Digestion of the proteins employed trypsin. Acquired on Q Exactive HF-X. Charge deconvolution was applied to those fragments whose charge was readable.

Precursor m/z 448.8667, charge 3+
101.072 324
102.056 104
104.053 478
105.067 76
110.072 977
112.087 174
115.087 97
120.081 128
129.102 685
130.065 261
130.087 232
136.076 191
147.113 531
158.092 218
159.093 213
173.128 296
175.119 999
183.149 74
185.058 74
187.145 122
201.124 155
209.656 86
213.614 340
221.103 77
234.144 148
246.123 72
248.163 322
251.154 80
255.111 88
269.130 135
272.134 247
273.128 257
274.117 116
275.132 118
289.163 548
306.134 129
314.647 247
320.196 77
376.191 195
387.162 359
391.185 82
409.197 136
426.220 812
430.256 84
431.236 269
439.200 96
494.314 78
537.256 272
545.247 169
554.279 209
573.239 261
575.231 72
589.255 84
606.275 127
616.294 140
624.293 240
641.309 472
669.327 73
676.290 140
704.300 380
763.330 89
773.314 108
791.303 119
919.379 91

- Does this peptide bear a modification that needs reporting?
  No, there is none to report.

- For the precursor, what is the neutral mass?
  Take the m/z, subtract 1.00728, multiply what remains by 3, and you get 1343.578 Da.

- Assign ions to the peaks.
  175.12 (y1), 110.07 (Imm-H), 426.22 (y3), 289.16 (y2), 104.05 (Imm-M), 641.31 (y5), 387.16 (b3), 213.61 (y3(2+)), 101.07 (Imm-Q), 537.26 (y4-NH3), 573.24 (b4), 272.13 (y2-NH3), 158.09 (y1-NH3), 159.09 (Imm-W), 554.28 (y4), 112.09 (Imm-R-NH3), 545.25 (a4), 409.20 (y3-NH3), 269.13 (y4-NH3(2+)), 606.28 (y9-H2O(2+)), 791.30 (b6), 919.38 (b7), 589.26 (DRWM internal)

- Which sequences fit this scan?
  DDRWMSQHNR
P(correct): 99%

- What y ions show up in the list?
  y1, y2, y3, y4 and y5.

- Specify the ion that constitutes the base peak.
  The ion at m/z 175.119 is y1, corresponding to the last residue (R), charge 1+.

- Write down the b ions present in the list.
  b3, b4, b6 and b7.

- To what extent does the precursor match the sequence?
  The calculated value is m/z 448.8669, and the resulting error is -0.5 ppm.